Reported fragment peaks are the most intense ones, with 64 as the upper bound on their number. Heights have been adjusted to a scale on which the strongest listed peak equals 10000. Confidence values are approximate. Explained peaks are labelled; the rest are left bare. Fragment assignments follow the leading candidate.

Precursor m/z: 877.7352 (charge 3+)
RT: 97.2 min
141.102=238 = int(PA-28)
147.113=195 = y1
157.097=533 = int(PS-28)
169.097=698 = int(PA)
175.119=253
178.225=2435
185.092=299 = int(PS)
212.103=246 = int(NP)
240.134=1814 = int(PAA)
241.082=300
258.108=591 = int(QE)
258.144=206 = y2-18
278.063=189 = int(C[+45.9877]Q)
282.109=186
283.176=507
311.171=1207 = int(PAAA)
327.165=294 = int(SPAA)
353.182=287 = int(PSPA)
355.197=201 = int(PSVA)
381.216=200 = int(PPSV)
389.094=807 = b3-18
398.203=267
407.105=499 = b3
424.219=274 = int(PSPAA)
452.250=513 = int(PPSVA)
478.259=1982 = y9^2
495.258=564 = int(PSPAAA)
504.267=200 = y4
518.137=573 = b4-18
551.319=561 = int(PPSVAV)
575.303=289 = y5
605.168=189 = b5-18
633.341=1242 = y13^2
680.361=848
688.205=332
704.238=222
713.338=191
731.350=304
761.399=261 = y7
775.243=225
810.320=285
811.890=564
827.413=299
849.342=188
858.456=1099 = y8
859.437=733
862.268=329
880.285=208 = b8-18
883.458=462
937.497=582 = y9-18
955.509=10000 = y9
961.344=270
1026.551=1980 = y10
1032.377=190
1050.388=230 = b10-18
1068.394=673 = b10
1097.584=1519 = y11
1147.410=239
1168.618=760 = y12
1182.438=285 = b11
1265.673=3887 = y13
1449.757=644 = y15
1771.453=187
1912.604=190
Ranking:
  EC[+45.9877]QESTSSVANPSPAAAPPSVAVEEK (prob. 98%)
Monoisotopic mass: 2630.1840 Da | Protein: Splicing factor, suppressor of white-apricot homolog (Sfswap, Q3USH5) | Location: 609-634 | Measured neutral mass: 2630.184 Da | Order not shown by the fragments: E1-Q3, E4-A10, P12-S13, S20-V21, V23-E25

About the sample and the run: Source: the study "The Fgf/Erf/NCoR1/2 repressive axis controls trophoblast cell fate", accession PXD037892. This one is from Mus musculus. Sample conditions: strain: TSGFP trophoblast stem cell line; material: trophoblast stem cells; genotype: Tbl1x-3xFlag overexpression; treatment: PD0325901; dose: 3 µM; extract: anti-FLAG co-immunoprecipitation of nuclear extract, on-bead digest; method: Orbitrap Fusion Lumos. Protease used: trypsin. The spectra were recorded with HCD fragmentation.